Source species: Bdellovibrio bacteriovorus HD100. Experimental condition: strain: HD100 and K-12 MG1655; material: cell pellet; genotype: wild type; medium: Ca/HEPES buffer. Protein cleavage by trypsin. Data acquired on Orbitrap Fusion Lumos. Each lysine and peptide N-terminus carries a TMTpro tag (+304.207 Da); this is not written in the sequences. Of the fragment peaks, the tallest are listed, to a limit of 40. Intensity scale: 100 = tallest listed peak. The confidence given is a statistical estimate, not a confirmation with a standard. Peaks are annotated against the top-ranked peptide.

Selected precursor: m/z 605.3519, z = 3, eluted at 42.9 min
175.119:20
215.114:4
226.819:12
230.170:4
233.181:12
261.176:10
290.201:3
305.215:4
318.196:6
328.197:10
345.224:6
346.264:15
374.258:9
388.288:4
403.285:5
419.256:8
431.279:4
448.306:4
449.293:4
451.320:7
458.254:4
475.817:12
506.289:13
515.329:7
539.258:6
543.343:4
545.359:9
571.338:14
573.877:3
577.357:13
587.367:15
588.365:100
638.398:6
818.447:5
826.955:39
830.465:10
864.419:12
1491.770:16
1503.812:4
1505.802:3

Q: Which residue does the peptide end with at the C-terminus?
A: Arginine, written R.

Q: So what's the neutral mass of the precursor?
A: Mass (neutral) 1813.034 Da, computed as (m/z − 1.00728) × 3.

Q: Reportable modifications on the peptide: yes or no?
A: Nope.

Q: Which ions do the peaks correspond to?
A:
y1	175.119
intact tag	305.215
b1	419.256
b3²⁺	475.817
y4	539.258
b5²⁺	573.877
b6²⁺	638.398
y7	864.419

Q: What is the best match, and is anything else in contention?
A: NVKPVEYNSR (prob. 99%)